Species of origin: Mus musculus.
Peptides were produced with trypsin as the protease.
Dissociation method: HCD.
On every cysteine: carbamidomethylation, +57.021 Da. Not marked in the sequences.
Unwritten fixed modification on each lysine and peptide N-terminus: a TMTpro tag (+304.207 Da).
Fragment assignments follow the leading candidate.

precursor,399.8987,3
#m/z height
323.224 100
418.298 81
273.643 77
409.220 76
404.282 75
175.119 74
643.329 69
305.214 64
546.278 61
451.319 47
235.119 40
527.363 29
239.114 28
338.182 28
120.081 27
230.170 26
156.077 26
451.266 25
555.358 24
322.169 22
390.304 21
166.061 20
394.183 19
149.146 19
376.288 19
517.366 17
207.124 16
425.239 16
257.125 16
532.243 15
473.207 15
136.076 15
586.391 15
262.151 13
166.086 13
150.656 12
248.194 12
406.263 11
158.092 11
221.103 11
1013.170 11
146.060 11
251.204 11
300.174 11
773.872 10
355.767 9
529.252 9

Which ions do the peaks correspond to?
mz,ion
120.08,imm. F
158.09,y1-17
175.12,y1
207.12,HP-28 internal
235.12,HP internal
262.15,y2
273.64,y4^2
305.21,intact tag
322.17,y5^2
390.30,a1
409.22,y3
418.30,b1
527.36,a2
529.25,y4-17
546.28,y4
555.36,b2
643.33,y5

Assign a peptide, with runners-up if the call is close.
LHPHFSR (99%)

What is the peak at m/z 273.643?
Peak m/z 273.643 -> y4^2: the last 4 residues (HFSR), charge 2+.

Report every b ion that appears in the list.
b1 and b2.

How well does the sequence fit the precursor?
By calculation the m/z is 399.8986, which means an error of +0.3 ppm.